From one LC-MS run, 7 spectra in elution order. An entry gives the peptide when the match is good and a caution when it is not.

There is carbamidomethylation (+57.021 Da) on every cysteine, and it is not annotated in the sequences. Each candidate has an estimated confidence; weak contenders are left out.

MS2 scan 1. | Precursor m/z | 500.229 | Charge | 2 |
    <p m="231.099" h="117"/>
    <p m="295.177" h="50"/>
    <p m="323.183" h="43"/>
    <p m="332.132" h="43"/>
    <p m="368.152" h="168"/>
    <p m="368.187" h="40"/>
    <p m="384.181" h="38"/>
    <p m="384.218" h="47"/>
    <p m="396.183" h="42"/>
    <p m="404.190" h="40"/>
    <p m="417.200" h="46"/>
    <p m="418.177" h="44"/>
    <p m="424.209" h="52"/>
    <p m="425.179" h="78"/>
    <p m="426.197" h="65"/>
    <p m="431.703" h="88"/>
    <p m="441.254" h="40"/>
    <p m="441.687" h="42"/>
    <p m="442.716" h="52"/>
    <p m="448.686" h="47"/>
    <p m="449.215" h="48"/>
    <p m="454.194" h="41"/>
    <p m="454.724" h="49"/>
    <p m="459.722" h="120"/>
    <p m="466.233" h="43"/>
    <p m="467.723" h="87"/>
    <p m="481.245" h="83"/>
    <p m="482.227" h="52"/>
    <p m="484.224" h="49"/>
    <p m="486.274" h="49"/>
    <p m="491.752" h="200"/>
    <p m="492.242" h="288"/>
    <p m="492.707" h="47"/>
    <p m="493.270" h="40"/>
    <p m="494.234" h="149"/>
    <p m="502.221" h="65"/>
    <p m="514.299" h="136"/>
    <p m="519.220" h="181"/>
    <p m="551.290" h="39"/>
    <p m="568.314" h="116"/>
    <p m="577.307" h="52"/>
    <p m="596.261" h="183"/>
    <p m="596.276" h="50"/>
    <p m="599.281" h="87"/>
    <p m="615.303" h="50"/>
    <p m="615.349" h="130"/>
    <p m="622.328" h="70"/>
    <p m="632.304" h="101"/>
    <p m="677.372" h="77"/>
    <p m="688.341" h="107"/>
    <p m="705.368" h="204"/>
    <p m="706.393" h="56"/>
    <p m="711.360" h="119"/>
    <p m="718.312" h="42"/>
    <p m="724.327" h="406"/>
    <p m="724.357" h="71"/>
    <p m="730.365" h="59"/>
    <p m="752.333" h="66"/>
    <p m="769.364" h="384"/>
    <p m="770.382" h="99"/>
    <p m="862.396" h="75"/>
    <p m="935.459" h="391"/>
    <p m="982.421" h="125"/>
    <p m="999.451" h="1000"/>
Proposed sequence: M[Oxidation]KQDIHPD, probability 99%
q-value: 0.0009 | Residues the ladder does not order: M1-K2, P7-D8
Labelled peaks:
* 231.099 = y2
* 368.152 = y3
* 481.245 = y4
* 596.261 = y5
* 724.327 = y6
* 404.190 = b3
* 519.220 = b4
* 632.304 = b5
* 769.364 = b6
* 705.368 = b6-CH4SO
* 752.333 = b6-NH3
* 999.451 = precursor
* 494.234 = internal-QDIH

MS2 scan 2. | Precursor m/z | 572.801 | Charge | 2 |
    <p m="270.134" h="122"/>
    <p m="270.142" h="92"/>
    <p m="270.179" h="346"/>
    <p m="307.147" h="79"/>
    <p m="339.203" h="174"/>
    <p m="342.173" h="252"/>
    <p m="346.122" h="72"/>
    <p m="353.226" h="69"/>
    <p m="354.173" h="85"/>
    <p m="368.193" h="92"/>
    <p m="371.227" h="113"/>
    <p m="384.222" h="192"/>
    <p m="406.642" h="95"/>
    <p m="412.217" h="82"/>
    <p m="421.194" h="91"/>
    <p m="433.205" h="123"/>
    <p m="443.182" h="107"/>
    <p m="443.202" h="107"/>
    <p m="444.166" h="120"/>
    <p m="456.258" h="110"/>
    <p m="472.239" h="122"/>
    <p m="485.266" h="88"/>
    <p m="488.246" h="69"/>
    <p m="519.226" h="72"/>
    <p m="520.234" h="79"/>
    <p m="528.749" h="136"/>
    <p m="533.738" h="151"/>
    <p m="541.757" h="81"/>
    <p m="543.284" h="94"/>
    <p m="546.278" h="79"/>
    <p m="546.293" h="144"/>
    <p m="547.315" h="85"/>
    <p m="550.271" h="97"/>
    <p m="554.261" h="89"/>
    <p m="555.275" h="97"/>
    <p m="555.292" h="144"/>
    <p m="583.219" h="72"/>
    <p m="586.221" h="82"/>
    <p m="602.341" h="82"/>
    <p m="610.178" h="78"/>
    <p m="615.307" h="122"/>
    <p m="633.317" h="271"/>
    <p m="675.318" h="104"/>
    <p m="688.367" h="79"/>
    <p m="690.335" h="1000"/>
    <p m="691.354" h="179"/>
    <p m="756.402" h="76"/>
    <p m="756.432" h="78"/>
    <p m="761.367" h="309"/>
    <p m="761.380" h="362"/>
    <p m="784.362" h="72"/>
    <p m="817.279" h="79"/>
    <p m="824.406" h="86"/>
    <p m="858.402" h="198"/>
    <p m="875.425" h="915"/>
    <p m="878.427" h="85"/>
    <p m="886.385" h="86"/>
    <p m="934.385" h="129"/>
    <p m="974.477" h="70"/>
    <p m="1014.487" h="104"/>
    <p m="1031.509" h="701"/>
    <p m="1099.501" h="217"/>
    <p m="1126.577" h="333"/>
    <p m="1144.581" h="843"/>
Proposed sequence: IGVNAGSLERE, probability 99%
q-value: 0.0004 | Residues the ladder does not order: E9-E11
Labelled peaks:
* 433.205 = y3
* 546.293 = y4
* 633.317 = y5
* 690.335 = y6
* 761.380 = y7
* 875.425 = y8
* 974.477 = y9
* 1031.509 = y10
* 270.179 = b3
* 384.222 = b4
* 615.307 = y5-H2O
* 858.402 = y8-NH3
* 1014.487 = y10-NH3
* 824.406 = b9-NH3
* 342.173 = internal-GVNA

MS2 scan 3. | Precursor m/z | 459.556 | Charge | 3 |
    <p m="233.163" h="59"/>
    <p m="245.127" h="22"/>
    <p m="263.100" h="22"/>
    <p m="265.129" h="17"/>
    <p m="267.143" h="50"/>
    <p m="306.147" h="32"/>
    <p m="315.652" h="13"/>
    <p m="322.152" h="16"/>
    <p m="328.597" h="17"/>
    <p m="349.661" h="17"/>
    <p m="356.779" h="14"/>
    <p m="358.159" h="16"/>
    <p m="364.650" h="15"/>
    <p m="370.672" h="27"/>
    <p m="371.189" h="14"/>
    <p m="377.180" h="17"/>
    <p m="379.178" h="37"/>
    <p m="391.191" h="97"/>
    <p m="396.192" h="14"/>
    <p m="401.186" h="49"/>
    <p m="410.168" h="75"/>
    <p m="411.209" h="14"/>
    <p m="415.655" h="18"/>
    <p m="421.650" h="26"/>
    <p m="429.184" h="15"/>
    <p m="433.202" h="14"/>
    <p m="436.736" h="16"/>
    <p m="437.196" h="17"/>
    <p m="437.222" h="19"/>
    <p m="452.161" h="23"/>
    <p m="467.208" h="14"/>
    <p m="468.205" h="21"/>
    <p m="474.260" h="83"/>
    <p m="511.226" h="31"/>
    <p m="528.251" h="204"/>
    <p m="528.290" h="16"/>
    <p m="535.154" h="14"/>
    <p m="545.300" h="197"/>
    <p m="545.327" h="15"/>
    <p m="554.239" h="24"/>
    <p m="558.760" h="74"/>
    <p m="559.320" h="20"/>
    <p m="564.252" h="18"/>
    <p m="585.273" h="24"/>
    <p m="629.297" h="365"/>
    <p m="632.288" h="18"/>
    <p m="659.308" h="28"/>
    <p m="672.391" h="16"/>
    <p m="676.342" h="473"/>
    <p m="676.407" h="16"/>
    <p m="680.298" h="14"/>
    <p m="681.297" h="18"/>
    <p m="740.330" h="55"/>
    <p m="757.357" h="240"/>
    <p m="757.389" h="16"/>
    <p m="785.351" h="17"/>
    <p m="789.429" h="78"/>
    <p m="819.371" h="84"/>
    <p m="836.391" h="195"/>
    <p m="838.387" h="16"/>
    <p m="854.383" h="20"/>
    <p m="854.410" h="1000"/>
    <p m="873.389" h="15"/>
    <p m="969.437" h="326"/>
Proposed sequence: IFFDPQTHTDR, probability 99%
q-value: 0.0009 | Residues the ladder does not order: T9-R11
Labelled peaks:
* 391.191 = y3
* 528.251 = y4
* 629.297 = y5
* 757.357 = y6
* 379.178 = y6++
* 854.410 = y7
* 969.437 = y8
* 558.760 = y9++
* 632.288 = y10++
* 511.226 = y4-NH3
* 306.147 = y5-H2O++
* 740.330 = y6-NH3
* 370.672 = y6-NH3++
* 836.391 = y7-H2O
* 233.163 = a2
* 263.100 = internal-FD
* 410.168 = internal-FFD
* 680.298 = internal-PQTHTD

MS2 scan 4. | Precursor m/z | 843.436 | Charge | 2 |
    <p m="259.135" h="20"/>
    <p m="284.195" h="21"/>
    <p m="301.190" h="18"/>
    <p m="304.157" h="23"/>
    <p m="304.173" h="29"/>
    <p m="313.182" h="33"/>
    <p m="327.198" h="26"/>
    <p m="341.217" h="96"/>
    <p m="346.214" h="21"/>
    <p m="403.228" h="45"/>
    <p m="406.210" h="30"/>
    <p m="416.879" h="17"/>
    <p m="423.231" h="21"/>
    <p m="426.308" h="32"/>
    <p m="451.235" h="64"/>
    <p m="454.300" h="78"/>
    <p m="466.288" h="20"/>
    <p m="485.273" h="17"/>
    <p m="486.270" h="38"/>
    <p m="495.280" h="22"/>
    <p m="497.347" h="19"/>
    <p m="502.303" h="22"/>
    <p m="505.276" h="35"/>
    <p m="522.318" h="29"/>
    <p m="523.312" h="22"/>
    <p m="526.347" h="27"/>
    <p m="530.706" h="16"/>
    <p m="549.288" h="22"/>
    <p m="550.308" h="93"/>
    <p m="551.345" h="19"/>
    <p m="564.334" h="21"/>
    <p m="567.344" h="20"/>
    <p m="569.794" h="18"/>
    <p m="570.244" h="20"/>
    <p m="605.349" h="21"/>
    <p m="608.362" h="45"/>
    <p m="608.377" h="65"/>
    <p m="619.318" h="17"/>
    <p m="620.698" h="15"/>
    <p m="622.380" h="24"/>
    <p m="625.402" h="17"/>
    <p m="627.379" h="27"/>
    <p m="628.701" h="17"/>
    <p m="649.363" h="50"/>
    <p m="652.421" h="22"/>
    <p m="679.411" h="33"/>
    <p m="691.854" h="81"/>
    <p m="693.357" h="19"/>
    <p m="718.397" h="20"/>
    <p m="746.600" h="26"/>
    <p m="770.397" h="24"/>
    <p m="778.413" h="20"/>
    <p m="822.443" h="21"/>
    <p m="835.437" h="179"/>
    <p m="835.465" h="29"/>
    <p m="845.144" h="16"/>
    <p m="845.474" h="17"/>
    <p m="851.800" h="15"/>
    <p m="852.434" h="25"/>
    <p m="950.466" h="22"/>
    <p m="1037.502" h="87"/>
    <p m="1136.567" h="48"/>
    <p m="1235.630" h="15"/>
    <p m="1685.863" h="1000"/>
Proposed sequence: FGVFVVSDGTNKPYR, probability 99%
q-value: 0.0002 | Residues the ladder does not order: F1-V3, T10-R15
Labelled peaks:
* 778.413 = y6
* 835.437 = y7
* 950.466 = y8
* 1037.502 = y9
* 1136.567 = y10
* 1235.630 = y11
* 691.854 = y12++
* 451.235 = b4
* 550.308 = b5
* 649.363 = b6
* 718.397 = b7-H2O
* 1685.863 = precursor
* 346.214 = internal-VFV

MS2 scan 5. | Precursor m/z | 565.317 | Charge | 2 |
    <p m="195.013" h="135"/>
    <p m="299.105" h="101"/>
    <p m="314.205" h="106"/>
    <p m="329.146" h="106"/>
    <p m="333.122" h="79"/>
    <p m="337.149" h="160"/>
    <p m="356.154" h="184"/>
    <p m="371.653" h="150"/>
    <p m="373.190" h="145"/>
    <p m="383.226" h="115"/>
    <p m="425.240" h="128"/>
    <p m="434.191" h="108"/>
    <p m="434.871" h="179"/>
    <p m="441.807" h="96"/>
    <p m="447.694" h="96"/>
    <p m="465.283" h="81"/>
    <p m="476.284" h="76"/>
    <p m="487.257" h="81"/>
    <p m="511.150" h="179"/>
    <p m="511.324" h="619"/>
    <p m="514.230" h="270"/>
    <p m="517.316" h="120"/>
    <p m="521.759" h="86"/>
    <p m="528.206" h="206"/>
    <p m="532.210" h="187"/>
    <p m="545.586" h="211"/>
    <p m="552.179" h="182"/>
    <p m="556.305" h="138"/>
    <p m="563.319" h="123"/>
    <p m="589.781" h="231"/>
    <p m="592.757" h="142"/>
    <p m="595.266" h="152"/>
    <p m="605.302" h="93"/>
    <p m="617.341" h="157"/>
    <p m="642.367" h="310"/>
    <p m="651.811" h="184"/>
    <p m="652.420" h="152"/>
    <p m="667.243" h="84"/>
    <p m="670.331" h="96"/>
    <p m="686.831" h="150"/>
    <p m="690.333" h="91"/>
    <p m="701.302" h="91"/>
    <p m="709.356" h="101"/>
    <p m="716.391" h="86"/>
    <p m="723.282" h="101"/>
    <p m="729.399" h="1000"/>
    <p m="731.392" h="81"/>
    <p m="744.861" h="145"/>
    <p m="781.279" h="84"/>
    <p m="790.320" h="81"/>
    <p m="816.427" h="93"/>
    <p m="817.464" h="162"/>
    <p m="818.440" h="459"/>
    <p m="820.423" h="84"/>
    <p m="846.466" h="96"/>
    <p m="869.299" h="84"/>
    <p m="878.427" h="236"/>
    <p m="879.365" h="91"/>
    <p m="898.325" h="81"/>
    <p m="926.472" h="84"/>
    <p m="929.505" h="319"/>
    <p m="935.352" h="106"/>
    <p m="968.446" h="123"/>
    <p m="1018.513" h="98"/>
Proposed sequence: SILSSMPPAVK, probability 99%
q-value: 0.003 | Residues the ladder does not order: S1-I2, P7-K11
Labelled peaks:
* 511.324 = y5
* 642.367 = y6
* 729.399 = y7
* 816.427 = y8
* 929.505 = y9
* 314.205 = b3
* 383.226 = b4-H2O
* 556.305 = precursor-H2O++

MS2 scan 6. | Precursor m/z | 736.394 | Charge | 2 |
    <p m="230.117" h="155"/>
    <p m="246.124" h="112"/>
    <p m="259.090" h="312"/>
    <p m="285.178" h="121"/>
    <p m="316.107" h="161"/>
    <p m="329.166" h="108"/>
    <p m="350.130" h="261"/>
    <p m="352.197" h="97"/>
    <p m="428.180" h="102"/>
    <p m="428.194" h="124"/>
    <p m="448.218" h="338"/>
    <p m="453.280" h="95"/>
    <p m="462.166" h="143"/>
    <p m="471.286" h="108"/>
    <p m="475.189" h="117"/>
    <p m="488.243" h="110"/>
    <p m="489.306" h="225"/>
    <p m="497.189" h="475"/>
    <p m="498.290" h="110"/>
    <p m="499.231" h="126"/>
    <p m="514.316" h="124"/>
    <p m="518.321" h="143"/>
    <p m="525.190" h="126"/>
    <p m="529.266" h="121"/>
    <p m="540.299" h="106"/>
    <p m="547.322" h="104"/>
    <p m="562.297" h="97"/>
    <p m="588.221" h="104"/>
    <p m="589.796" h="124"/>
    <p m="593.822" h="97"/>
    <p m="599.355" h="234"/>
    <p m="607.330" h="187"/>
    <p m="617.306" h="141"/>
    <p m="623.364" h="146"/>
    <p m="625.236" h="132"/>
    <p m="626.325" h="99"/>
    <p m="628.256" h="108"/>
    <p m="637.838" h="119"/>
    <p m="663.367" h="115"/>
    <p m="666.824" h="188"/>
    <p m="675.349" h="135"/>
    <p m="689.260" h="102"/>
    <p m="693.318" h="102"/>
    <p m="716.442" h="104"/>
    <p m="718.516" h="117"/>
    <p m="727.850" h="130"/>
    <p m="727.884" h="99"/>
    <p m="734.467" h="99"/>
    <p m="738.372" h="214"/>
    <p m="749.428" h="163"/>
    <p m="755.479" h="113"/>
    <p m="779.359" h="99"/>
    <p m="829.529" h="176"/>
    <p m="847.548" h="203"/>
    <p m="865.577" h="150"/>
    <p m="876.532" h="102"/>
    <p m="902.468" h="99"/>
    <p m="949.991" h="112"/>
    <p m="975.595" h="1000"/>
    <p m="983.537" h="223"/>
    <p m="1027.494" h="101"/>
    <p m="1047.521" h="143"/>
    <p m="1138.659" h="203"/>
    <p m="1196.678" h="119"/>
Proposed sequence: LLGHLVTLQYGEE, probability 60%
Labelled peaks:
* 497.189 = y4
* 625.236 = y5
* 734.467 = b7
* 847.548 = b8
* 975.595 = b9
* 1138.659 = b10
* 259.090 = y2-H2O
* 716.442 = b7-H2O
* 829.529 = b8-H2O
* 727.884 = precursor-NH3++

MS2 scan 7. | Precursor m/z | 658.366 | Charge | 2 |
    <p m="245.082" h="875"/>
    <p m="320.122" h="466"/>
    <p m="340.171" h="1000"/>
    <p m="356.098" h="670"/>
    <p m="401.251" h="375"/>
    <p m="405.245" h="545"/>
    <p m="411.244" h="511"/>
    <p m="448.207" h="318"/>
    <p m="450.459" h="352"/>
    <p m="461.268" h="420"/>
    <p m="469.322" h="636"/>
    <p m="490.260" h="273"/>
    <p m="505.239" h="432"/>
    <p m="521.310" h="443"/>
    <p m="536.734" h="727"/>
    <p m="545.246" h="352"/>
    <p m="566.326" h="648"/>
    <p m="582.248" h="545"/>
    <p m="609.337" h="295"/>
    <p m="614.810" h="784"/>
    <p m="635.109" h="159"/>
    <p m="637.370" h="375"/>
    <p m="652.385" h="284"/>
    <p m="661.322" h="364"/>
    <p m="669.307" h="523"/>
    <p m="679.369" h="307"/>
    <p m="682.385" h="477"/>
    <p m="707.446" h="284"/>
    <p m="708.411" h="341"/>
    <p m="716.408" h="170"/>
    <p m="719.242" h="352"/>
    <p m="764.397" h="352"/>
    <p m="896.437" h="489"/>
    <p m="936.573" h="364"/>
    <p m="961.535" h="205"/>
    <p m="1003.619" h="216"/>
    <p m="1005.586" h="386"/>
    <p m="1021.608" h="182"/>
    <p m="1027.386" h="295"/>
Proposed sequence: GLANPLAAILSFE, probability 75%
Labelled peaks:
* 679.369 = y6
* 566.326 = b6
* 637.370 = b7
* 708.411 = b8
* 1021.608 = b11

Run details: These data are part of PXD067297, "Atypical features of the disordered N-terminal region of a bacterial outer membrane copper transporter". In terms of species, the sample is from Caulobacter vibrioides NA1000. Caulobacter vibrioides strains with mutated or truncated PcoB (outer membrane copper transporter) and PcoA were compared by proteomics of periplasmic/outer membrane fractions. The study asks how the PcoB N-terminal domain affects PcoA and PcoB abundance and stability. Digestion of the proteins employed trypsin. Instrument = timsTOF Pro.